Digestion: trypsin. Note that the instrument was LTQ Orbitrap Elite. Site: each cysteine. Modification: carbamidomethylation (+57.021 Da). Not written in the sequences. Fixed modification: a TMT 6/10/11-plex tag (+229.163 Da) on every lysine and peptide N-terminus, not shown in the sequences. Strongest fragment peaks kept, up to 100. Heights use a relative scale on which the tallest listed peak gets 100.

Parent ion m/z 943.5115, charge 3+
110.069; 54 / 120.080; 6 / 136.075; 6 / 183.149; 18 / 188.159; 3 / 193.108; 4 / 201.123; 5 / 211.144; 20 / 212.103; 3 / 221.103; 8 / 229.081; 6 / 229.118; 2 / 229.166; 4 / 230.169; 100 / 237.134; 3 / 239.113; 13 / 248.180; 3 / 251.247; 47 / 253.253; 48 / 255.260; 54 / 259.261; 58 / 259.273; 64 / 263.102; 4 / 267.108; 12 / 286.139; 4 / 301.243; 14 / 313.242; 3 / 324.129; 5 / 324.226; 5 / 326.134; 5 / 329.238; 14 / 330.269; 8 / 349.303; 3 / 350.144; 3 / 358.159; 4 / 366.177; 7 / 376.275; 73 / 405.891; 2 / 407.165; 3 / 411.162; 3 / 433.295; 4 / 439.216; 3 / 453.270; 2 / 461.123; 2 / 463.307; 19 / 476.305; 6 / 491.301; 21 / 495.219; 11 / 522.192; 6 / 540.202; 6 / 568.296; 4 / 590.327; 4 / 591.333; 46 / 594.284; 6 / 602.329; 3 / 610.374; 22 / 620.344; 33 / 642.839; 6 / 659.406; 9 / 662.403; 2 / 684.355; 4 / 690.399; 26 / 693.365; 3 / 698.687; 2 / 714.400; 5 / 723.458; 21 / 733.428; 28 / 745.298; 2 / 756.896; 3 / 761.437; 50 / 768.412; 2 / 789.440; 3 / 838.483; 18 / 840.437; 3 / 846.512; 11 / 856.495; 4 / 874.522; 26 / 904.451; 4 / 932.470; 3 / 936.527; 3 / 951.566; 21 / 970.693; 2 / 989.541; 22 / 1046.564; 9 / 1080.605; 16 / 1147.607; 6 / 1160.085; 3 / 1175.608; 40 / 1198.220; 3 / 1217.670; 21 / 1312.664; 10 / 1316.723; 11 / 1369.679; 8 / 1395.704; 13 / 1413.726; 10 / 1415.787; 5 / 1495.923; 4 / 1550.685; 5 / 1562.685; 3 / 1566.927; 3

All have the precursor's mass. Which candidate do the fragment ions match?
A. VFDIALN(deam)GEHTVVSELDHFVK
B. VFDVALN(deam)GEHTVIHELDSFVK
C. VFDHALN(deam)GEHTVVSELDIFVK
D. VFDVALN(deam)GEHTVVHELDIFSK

VFDVALN(deam)GEHTVVHELDIFSK, option D. b and y ion matches: 5 for A, 16 for B, 4 for C and 21 for D.

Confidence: very strong, 99%
Ion assignments: 110.069 is imm. H; 120.080 is imm. F; 201.123 is int. TV; 221.103 is int. HT-H2O; 229.118 is int. LN(deam); 230.169 is intact tag; 237.134 is int. VH; 239.113 is int. HT; 263.102 is int. FD; 267.108 is int. EH; 286.139 is int. DVA; 301.243 is a1; 324.129 is int. GEH; 329.238 is b1; 358.159 is int. ELD; 366.177 is int. VHE; 376.275 is y1; 463.307 is y2; 476.305 is b2; 495.219 is int. HELD; 591.333 is b3; 610.374 is y3; 662.403 is a4; 690.399 is b4; 723.458 is y4; 756.896 is b12^2; 761.437 is b5; 838.483 is y5; 874.522 is b6; 951.566 is y6; 989.541 is b7; 1046.564 is b8; 1080.605 is y7; 1175.608 is b9; 1217.670 is y8; 1312.664 is b10; 1316.723 is y9; 1395.704 is b11-H2O; 1413.726 is b11